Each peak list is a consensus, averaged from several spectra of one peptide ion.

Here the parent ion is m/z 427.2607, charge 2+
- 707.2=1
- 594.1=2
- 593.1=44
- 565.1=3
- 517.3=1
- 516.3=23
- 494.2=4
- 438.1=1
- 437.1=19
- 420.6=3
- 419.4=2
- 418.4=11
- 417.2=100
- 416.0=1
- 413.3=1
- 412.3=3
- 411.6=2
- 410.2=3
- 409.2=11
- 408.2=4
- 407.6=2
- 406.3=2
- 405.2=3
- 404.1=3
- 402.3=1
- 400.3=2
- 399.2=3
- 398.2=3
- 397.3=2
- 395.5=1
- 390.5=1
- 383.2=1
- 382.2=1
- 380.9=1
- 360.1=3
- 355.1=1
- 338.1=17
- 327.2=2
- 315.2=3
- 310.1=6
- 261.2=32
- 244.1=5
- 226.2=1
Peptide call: Q(pyro)LIVGVNK
ID confidence: secure
Chemical formula: C39H68N10O11; Calculated mass: 852.5069 Da; Explained intensity: 81%
What each peak is:
417.2 y4+
593.1 b6+
261.2 y2+
516.3 y5+
437.1 b4+
338.1 b3+
409.2 a4+
310.1 a3+
244.1 y2-NH3+
494.2 b5+
360.1 y3+
315.2 y6++
594.1 b6+ isotope
438.1 b4+ isotope
517.3 y5+ isotope

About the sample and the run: The sample analysed here came from Rattus norvegicus. Tandem mass spectra were obtained by CID. The fragment scans are low resolution (about ±0.5 m/z).